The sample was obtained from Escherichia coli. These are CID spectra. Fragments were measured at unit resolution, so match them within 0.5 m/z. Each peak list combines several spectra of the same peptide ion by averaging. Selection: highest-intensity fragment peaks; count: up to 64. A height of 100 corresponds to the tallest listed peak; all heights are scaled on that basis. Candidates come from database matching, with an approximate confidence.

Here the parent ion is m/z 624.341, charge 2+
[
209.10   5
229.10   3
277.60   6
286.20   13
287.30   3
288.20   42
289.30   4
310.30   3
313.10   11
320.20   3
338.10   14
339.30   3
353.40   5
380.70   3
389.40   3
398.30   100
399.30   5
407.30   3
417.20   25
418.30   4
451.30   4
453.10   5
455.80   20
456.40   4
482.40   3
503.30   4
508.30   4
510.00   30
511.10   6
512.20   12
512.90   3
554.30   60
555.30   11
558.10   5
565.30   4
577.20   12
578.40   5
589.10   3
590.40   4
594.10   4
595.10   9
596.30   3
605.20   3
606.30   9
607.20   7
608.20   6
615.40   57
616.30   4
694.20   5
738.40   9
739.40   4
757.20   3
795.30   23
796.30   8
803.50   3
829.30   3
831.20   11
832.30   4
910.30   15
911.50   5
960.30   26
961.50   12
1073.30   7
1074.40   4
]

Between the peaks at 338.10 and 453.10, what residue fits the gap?
Here the gap is 115.00, a match for aspartate (D) with its residue mass of 115.03.

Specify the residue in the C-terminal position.
Residue: arginine (R).

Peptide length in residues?
Residues: 11.

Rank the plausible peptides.
Q[Gln->pyro-Glu]LIDGIAHELR
Probability: 0.99

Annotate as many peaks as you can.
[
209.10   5 unknown
229.10   3 unknown
277.60   6 unknown
286.20   13 unknown
287.30   3 unknown
288.20   42 y2
289.30   4 unknown
310.30   3 unknown
313.10   11 y5 2+
320.20   3 b3-H2O
338.10   14 b3
339.30   3 unknown
353.40   5 unknown
380.70   3 unknown
389.40   3 unknown
398.30   100 y7 2+
399.30   5 unknown
407.30   3 unknown
417.20   25 y3
418.30   4 y3 13C
451.30   4 unknown
453.10   5 b4
455.80   20 y8 2+
456.40   4 unknown
482.40   3 unknown
503.30   4 unknown
508.30   4 unknown
510.00   30 b5
511.10   6 b5 13C
512.20   12 y9 2+
512.90   3 unknown
554.30   60 y4
555.30   11 y4 13C
558.10   5 unknown
565.30   4 unknown
577.20   12 unknown
578.40   5 unknown
589.10   3 unknown
590.40   4 unknown
594.10   4 unknown
595.10   9 unknown
596.30   3 unknown
605.20   3 b6-H2O
606.30   9 b6-NH3
607.20   7 unknown
608.20   6 unknown
615.40   57 precursor-H2O 2+
616.30   4 unknown
694.20   5 b7
738.40   9 y6
739.40   4 y6 13C
757.20   3 unknown
795.30   23 y7
796.30   8 y7 13C
803.50   3 unknown
829.30   3 unknown
831.20   11 b8
832.30   4 b8 13C
910.30   15 y8
911.50   5 unknown
960.30   26 b9
961.50   12 unknown
1073.30   7 b10
1074.40   4 b10 13C
]

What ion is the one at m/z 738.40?
The peak at m/z 738.40 is assigned to y6, which represents the last 6 residues (IAHELR), charge 1+.

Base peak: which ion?
The ion observed at m/z 398.30 is y7 2+. It represents the last 7 residues (GIAHELR), charge 2+.

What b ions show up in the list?
b3, b4, b5, b7, b8, b9 and b10.